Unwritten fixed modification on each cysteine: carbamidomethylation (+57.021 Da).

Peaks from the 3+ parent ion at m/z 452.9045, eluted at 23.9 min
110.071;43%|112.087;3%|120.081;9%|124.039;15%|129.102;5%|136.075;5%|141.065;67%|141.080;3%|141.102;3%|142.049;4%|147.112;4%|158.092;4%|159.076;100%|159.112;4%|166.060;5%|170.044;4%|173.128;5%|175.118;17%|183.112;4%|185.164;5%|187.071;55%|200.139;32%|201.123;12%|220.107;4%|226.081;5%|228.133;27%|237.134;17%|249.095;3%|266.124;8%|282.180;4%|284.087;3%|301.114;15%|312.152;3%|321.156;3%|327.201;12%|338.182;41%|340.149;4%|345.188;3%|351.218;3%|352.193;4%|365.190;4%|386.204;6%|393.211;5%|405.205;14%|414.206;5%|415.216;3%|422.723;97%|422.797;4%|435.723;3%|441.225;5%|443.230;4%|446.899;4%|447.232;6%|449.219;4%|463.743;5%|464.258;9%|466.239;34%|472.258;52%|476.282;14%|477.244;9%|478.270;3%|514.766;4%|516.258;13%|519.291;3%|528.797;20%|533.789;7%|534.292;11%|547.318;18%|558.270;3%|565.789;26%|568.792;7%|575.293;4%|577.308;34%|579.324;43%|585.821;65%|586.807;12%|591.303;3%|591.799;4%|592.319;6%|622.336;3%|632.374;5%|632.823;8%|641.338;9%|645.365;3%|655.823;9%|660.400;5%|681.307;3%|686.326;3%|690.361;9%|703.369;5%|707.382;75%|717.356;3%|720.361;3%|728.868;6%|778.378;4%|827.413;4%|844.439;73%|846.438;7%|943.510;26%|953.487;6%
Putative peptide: GENLVHQIQYR
Est. probability: 0.99
Also possible: none found
Mods: none | Molecular formula: C59H93N19O18 | Monoisotopic mass: 1355.6946 Da | Precursor error: -2.2 ppm | Share of listed intensity explained: 68% | Bonds covered: 9 of 10 | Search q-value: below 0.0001 | Protein: Scavenger receptor cysteine-rich type 1 protein M130 (CD163, Q86VB7)
Explained peaks:
175.118  y1
338.182  y2
466.239  y3
579.324  y4
707.382  y5
844.439  y6
422.723  y6++
943.510  y7
472.258  y7++
528.797  y8++
585.821  y9++
187.071  b2
301.114  b3
778.378  b7
591.799  b10++
158.092  y1-NH3
321.156  y2-NH3
690.361  y5-NH3
827.413  y6-NH3
463.743  y7-NH3++
577.308  y9-NH3++
641.338  y10-H2O++
284.087  b3-NH3
159.076  a2
446.899  precursor-H2O+++
447.232  precursor-NH3+++
200.139  internal-NL-CO
228.133  internal-NL
237.134  internal-VH
266.124  internal-HQ
327.201  internal-NLV
365.190  internal-VHQ
464.258  internal-NLVH
110.071  imm. H
112.087  imm. R-NH3
136.075  imm. Y

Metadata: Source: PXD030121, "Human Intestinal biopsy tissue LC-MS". Taxonomy: Homo sapiens. Recorded for this sample: material: colon biopsy tissue; clinical group: severe ulcerative colitis; treatment: none (no infliximab history). Digestion was done with trypsin. Spectra were acquired by HCD fragmentation; the instrument was Orbitrap Exploris 480.